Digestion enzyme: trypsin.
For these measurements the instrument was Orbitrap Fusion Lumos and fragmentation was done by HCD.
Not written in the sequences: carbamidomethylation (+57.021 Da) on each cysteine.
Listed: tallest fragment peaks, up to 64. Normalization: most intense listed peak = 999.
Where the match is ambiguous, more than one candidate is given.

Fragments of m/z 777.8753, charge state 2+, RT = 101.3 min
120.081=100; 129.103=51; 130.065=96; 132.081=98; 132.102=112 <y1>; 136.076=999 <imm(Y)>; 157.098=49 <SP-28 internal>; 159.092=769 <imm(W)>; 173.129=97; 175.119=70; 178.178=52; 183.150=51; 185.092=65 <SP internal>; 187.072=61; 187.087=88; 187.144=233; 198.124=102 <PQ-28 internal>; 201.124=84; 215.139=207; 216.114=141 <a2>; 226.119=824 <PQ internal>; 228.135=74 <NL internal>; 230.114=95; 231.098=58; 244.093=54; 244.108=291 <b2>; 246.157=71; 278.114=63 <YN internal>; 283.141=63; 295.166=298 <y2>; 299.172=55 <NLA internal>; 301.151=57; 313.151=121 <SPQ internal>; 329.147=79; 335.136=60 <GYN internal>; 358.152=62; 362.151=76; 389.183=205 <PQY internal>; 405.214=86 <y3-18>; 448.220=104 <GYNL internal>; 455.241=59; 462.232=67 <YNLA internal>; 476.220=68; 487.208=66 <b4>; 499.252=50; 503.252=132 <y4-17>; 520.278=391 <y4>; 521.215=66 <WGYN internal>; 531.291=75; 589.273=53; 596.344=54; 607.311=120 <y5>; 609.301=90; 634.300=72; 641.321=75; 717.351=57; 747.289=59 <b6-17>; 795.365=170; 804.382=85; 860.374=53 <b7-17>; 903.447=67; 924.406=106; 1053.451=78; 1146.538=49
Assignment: GWWGYNLASPQYL
Probability: 99%
Monoisotopic mass: 1553.7303 Da; Intensity explained: 63%; Cleavages seen: 6 of 12; Peptide ends: one end was not made by the enzyme; Residues whose order the peaks leave open: G1-W2, W3-G4, Y5-A8, P10-Q11